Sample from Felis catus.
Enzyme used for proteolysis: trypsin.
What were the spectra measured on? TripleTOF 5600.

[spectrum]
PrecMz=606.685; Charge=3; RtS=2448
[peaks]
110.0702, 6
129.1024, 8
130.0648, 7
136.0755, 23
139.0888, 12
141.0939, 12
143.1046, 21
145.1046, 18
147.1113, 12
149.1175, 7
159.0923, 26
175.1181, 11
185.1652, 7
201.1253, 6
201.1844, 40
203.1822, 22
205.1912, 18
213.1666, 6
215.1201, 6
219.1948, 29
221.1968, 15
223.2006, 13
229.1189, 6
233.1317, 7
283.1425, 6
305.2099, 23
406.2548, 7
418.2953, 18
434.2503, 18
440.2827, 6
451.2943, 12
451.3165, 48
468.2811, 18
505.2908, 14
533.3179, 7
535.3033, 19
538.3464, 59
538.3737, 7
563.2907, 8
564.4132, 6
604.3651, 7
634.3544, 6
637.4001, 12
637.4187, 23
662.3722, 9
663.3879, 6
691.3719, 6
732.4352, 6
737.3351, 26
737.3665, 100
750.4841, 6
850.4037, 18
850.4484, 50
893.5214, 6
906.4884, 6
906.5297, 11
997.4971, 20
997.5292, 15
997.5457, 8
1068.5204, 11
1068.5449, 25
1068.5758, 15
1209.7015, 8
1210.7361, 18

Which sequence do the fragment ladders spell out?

Precursor (3+) at m/z 606.685: neutral mass 1817.033 Da.

y ladder (C-terminus first), start = water + proton (19.018):
y1 451.3165: +432.2987 = K(+304.21)
y2 538.3464: +87.0299 = S
y3 637.4187: +99.0723 = V
Step from the final y ion to the whole peptide (MH+): 1180.62 = a gap that this step does not resolve

b series read N-terminus first; origin at a proton (1.007):
b1 406.2548: +405.2475 = T with the terminal +304.21
b2 535.3033: +129.0485 = E
b4 737.3665: +202.0632 = a gap that fits A + M, or D + S (order open)
b5 850.4484: +113.0819 = L/I
b6 997.5292: +147.0808 = F

The complement of y 637.4187 lies 184.10 from b 997.5292: a gap that fits P + S (order open)

The steps fix (+304.21)-TE{202.0632}LF{184.10}VSK(+304.21), where a mass stands for residues that they leave open. Mass does not tell L from I, so L stands for either.

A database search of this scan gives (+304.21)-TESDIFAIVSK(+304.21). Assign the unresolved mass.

202.0632 Da is SD, whose residues add up to 202.059.
184.10 Da is AI, whose residues add up to 184.121.
The peptide's calculated mass is 1817.040 Da.

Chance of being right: 99%
Ion assignments: 305.2099 intact tag; 406.2548 b(1); 451.3165 y(1); 535.3033 b(2); 538.3464 y(2); 637.4187 y(3); 737.3665 b(4); 850.4484 b(5); 997.5292 b(6); 1068.5449 b(7)